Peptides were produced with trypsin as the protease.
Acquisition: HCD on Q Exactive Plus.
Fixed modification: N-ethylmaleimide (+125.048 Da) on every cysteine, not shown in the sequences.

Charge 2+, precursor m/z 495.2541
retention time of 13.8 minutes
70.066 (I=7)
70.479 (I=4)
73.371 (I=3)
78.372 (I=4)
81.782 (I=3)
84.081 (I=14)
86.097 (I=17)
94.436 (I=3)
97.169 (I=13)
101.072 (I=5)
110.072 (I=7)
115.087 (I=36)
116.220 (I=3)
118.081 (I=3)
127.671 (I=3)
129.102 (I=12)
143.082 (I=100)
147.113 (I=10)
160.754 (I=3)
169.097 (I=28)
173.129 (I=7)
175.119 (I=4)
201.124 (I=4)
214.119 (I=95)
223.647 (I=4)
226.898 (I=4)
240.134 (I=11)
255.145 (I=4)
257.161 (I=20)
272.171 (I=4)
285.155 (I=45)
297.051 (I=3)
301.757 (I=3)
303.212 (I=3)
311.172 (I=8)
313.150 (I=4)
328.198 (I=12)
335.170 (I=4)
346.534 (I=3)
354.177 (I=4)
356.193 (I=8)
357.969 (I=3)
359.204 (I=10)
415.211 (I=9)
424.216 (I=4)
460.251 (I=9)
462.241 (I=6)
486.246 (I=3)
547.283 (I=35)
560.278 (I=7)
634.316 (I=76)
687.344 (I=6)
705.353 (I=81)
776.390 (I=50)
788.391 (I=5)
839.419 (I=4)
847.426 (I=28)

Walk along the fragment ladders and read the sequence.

Since the precursor at m/z 495.2541 has charge 2+, its neutral mass is 988.494 Da.

y ladder, starting at 19.018 for water plus a proton, read from the C-terminus:
y1 175.119: +156.101 = R
y2 272.171: +97.052 = P
y3 359.204: +87.033 = S
y4 460.251: +101.047 = T
y5 547.283: +87.032 = S
y6 634.316: +87.033 = S
y7 705.353: +71.037 = A
y8 776.390: +71.037 = A
y9 847.426: +71.036 = A
MH+ - last y ion: 142.07 = tentatively A + A

From the N-terminus, the b series, with one proton (1.007) as its origin:
b2 143.082: +142.075 = tentatively A + A
b3 214.119: +71.037 = A
b4 285.155: +71.036 = A
b5 356.193: +71.038 = A

These singly charged ions give only part of the sequence: <142.075>AAASSTSPR.

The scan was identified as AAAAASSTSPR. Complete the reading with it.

- AA: calculated 142.074, observed 142.075
Total: 988.494 Da calculated, 988.494 Da from the precursor.

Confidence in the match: 99%
Peak annotations:
70.066,imm P
115.087,a2
143.082,b2
175.119,y1
214.119,b3
255.145,y2-NH3
257.161,a4
272.171,y2
285.155,b4
328.198,a5
356.193,b5
359.204,y3
415.211,y9-H2O^2+
424.216,y9^2+
460.251,y4
486.246,parent-H2O^2+
547.283,y5
634.316,y6
687.344,y7-H2O
705.353,y7
776.390,y8
847.426,y9